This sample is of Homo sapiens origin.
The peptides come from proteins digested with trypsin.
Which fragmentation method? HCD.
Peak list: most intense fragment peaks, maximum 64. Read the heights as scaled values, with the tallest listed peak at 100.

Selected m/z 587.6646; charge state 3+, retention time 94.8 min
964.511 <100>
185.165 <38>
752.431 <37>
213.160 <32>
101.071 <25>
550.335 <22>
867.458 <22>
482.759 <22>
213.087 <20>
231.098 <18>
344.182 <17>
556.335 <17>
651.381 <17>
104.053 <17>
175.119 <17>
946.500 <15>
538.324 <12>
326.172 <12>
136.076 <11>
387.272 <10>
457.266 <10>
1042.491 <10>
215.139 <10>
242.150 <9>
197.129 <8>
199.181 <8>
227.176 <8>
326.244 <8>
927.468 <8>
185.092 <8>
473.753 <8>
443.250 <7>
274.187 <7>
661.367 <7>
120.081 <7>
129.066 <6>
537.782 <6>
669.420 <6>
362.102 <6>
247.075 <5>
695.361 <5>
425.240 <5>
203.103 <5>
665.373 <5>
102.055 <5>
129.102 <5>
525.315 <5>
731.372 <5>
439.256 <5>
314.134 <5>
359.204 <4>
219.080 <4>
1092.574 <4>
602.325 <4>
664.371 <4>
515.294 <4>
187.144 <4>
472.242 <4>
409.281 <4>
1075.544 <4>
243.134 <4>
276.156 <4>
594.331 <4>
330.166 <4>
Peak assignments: y1 at 175.119, y2 at 274.187, y3 at 387.272, y4 at 550.335, y5 at 651.381, y6 at 752.431, y7 at 867.458, y8 at 964.511, y8^2 at 482.759, y9 at 1092.574, b2 at 213.160, b3 at 326.244, b5 at 556.335, b6 at 669.420, y8-H2O at 946.500, y8-H2O^2 at 473.753, y9-NH3 at 1075.544, y9-H2O^2 at 537.782, y10-H2O^2 at 594.331, b4-H2O at 409.281, b5-H2O at 538.324, a2 at 185.165, int PD-CO at 185.092, int LT-CO at 187.144, int LT-H2O at 197.129, int LL-CO at 199.181, int TT at 203.103, int PD at 213.087, int LT at 215.139, int LL at 227.176, int TE at 231.098, int LQ at 242.150, int EL at 243.134, int PDT at 314.134, int LTE-H2O at 326.172, int LTE at 344.182, int LLTE at 457.266, int TELQ at 472.242, Imm-Q at 101.071, Imm-E at 102.055, Imm-Y at 136.076
Best candidate: VLLTELQPDTTYIVR, secure
Monoisotopic mass: 1759.9720 Da
Bonds covered: 12 of 14
Protein: Ephrin type-A receptor 1 (EPHA1, P21709)
Position in protein: 501-515
Species: Homo sapiens
Stretches of unproven order: V1-L2, T4-E5